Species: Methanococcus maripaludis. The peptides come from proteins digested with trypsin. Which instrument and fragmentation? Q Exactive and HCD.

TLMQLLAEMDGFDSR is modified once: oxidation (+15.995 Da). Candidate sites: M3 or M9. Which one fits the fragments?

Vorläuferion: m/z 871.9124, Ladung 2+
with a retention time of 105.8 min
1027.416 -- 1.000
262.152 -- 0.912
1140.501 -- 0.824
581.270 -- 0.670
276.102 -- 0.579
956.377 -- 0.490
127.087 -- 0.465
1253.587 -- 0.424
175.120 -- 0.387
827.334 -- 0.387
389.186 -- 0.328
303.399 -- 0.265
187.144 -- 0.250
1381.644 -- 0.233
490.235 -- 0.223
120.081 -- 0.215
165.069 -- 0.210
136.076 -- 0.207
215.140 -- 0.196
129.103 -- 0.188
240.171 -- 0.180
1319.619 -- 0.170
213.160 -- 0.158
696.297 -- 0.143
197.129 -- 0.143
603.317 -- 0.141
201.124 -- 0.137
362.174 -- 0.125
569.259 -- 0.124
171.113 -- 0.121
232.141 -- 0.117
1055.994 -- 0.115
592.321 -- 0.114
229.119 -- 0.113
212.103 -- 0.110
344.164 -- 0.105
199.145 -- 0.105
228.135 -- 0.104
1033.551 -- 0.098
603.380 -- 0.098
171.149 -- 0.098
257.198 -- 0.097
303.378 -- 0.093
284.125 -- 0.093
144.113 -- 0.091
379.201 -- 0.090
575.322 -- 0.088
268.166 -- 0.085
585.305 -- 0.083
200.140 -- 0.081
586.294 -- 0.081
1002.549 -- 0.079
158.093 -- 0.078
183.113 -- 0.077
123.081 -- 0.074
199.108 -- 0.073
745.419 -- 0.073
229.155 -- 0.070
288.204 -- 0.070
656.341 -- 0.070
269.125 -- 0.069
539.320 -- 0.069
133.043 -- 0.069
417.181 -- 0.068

The observation of y8 at 956.377, y9 at 1027.416 and y10 at 1140.501 is consistent with M3 and inconsistent with M9. Site assignment: M3 (TLM[+15.9949]QLLAEMDGFDSR).

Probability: 0.99
Ion assignments:
y9: 1027.42
y2: 262.15
y10: 1140.50
y5: 581.27
int. M[+15.9949]Q: 276.10
y8: 956.38
y11: 1253.59
y1: 175.12
y7: 827.33
int. LM[+15.9949]Q: 389.19
a2: 187.14
y12: 1381.64
b4: 490.24
immonium F: 120.08
b2: 215.14
y6: 696.30
b2-H2O: 197.13
b5: 603.32
b3: 362.17
b3-H2O: 344.16
a5: 575.32
b5-H2O: 585.31
b5-NH3: 586.29
y1-NH3: 158.09
b5-CH4SO: 539.32